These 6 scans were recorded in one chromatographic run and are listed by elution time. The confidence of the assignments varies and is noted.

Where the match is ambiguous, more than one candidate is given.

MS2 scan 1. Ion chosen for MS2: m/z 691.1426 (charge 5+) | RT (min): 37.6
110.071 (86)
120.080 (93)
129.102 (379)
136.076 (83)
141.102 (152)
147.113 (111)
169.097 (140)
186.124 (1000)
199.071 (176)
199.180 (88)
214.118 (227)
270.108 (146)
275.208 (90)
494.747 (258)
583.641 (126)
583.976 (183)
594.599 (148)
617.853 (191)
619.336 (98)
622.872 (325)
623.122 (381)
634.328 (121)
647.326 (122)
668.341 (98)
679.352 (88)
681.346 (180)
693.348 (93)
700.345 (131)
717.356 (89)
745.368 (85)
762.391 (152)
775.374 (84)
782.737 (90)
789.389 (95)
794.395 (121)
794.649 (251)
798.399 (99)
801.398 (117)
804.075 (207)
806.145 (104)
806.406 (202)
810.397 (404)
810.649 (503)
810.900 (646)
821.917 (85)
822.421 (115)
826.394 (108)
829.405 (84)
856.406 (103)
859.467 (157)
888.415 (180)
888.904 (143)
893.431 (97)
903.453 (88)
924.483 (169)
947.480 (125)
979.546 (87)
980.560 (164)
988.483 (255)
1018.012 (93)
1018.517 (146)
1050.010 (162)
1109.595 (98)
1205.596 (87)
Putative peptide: NVGDDLNEGKPTLPLLHAM[Oxidation]HHGTPEQAQM[Oxidation]IR (confidence 60%)
Peak identities:
186.124: a2
494.747: y8²⁺
988.483: y8
214.118: b2
804.075: y21³⁺
888.415: y15²⁺
924.483: y8-CH4SO
1050.010: y18²⁺
762.391: y6
1018.517: y18-CH4SO²⁺ iso1
700.345: y18³⁺
634.328: y5
856.406: y15-CH4SO²⁺
1018.012: y18-CH4SO²⁺
717.356: b14-NH3²⁺
1205.596: y21²⁺
110.071: H immonium
745.368: y6-NH3

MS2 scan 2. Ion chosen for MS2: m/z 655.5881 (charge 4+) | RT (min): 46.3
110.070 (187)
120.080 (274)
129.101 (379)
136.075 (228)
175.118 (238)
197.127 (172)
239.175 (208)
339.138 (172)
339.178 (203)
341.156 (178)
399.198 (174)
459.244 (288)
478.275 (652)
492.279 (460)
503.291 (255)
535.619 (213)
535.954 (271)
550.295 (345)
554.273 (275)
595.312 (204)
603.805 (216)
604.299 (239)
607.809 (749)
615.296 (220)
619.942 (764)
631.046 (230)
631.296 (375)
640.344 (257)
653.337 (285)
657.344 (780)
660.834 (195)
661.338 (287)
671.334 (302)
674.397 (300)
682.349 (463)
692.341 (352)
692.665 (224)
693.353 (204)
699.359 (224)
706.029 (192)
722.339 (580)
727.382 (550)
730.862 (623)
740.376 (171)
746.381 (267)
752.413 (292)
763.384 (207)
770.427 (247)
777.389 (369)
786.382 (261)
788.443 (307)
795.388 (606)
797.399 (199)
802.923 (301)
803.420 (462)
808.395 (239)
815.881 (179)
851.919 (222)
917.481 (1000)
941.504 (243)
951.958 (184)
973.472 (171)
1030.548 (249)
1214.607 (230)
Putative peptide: IAHGVPVGGELEM[Oxidation]VDGTTLSHSLAGR (confidence 99%)
Explained intensity: 48% | Stretches of unproven order: I1-V5, P6-V7, G16-T17, T18-L19, S22-G25
Peak identities:
917.481: b10
657.344: y13²⁺
607.809: y12²⁺
478.275: b5
730.862: y14²⁺
795.388: y15²⁺
722.339: y14-NH3²⁺
727.382: y7
550.295: y11²⁺
788.443: b9
674.397: b7
459.244: b10²⁺
786.382: y15-H2O²⁺
640.344: y6
503.291: y5
1030.548: b11
770.427: b9-H2O
941.504: y9
175.118: y1
1214.607: y12
851.919: y16²⁺
763.384: y15-CH4SO²⁺
110.070: H immonium
197.127: int. VP
973.472: y19²⁺

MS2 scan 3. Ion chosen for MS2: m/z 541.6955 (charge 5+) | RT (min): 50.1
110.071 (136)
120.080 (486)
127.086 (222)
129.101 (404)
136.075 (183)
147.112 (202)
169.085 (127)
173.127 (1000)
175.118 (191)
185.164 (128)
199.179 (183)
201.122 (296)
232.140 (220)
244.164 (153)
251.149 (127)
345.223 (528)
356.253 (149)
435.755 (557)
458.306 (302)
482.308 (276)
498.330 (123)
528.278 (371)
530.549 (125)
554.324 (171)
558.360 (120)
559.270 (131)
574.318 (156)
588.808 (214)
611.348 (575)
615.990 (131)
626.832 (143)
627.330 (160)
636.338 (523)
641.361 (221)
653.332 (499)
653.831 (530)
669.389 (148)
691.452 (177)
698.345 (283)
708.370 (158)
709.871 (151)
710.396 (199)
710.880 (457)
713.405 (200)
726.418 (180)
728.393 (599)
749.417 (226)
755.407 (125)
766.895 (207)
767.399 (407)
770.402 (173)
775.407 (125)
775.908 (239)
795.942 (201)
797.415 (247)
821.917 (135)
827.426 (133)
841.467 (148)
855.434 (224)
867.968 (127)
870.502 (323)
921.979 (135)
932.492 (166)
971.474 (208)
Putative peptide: SLLREEIEGSGILSKDDIIDVM[Oxidation]KK (confidence 90%)
Explained intensity: 31% | Stretches of unproven order: S1-L2, L3-E6, G9-S10, G11-I12, L13-D17, D20-K23
Peak identities:
173.127: a2
728.393: b6
636.338: y5
710.880: y12²⁺
129.101: y1-H2O
528.278: int. LREE
201.122: b2
749.417: y6
147.112: y1
795.942: y14²⁺
710.396: b6-H2O
932.492: y17²⁺
841.467: b7
921.979: b17²⁺
867.968: y16²⁺

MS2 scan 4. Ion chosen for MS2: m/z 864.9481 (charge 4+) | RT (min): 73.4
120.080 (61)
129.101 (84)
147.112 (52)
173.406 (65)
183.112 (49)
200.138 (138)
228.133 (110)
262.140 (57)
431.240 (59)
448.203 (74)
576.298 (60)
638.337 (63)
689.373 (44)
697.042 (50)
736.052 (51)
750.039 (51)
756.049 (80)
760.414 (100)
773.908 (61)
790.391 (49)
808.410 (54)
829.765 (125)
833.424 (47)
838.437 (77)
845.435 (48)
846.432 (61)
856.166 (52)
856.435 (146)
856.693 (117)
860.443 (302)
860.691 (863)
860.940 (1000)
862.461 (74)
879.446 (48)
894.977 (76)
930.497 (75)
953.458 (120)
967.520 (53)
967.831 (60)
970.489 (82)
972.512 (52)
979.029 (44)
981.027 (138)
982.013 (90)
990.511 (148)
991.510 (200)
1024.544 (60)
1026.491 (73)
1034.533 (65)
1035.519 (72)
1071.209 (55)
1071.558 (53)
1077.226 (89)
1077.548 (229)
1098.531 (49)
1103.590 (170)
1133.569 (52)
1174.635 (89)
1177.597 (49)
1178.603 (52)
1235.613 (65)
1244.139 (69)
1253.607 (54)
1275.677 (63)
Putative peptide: QVEEAGDKLPADDKTAIESALTALETALKGEDK (confidence 99%)
Explained intensity: 71% | Stretches of unproven order: Q1-V2, E3-A5, G6-L9, P10-D12, S19-L21, G30-E31
Peak identities:
860.940: precursor-NH3⁴⁺ iso1
860.691: precursor-NH3⁴⁺
860.443: precursor-H2O⁴⁺
1103.590: y10
990.511: y9
200.138: a2
981.027: y19²⁺
829.765: y24³⁺
953.458: b9-NH3
228.133: b2
760.414: y7
1174.635: y11
1077.226: y31³⁺
129.101: y1-H2O
970.489: b9
838.437: y16²⁺
894.977: y17²⁺
930.497: y18²⁺
448.203: y4
1026.491: b20-NH3²⁺
1244.139: y24²⁺
1235.613: b12-H2O
638.337: y12²⁺
1275.677: y12
773.908: y15²⁺
576.298: y5
431.240: y8²⁺
262.140: y2
1253.607: b12
967.520: y28³⁺
1133.569: b22-NH3²⁺
147.112: y1
972.512: y9-H2O
697.042: y20³⁺
790.391: b15-H2O²⁺
1177.597: b23²⁺
689.373: y6

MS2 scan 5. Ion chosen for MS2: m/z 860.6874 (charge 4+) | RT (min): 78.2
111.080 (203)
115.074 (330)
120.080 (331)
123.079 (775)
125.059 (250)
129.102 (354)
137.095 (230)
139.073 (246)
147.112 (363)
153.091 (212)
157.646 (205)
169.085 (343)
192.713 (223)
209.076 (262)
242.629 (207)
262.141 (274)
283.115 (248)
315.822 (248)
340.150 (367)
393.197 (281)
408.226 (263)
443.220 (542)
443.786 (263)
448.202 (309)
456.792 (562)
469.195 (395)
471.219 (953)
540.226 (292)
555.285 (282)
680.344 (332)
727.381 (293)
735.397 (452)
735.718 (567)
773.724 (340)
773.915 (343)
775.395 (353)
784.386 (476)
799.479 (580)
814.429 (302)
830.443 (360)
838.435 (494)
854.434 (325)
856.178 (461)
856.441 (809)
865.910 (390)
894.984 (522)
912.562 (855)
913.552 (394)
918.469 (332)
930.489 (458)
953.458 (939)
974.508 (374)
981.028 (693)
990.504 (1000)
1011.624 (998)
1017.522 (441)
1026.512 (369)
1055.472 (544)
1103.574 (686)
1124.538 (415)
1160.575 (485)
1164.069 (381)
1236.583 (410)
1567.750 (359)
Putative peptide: [Gln->pyro-Glu]-QVEEAGDKLPADDKTAIESALTALETALKGEDK (confidence 99%)
Explained intensity: 41% | Stretches of unproven order: Q1-E3, G6-L9, P10-A11, D13-K14, S19-A20, L21-A23, E25-K29, G30-E31
Peak identities:
990.504: y9
953.458: b9
856.441: precursor-NH3⁴⁺
981.028: y19²⁺
1103.574: y10
894.984: y17²⁺
838.435: y16²⁺
1160.575: b23-NH3²⁺
856.178: precursor-H2O⁴⁺
930.489: y18²⁺
735.397: y21³⁺
1124.538: b22-H2O²⁺
1236.583: b12
469.195: b4
1026.512: b20²⁺
340.150: b3
147.112: y1
129.102: y1-H2O
773.915: y15²⁺
773.724: y22³⁺
448.202: y4
540.226: b5
262.141: y2

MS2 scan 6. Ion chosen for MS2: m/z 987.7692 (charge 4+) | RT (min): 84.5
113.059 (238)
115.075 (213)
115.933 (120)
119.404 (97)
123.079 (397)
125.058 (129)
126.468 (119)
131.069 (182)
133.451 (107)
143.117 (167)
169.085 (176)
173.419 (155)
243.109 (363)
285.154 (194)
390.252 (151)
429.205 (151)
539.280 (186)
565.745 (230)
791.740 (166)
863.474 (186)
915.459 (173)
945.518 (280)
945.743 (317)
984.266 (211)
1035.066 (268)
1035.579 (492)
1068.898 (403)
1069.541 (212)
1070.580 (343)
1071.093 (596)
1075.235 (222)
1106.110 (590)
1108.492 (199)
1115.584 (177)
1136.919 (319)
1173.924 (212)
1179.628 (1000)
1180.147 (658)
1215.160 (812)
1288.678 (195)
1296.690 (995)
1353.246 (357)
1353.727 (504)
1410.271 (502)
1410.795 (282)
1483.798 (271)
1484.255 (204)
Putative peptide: GINQQDAQQM[Oxidation]IIYAFAAELTEALRDEGLKQQVLAR (confidence 90%)
Explained intensity: 34% | Stretches of unproven order: G1-N3, Q4-I11, E18-T20, E21-R35
Peak identities:
1179.628: y21²⁺
1296.690: y23²⁺
1215.160: y22²⁺
1106.110: y20²⁺
1353.246: y24²⁺
1070.580: y19²⁺
1035.066: y18²⁺
285.154: b3
863.474: y15²⁺
143.117: a2

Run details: The digestion used trypsin. Acquisition details: instrument LTQ Orbitrap Elite, fragmentation HCD.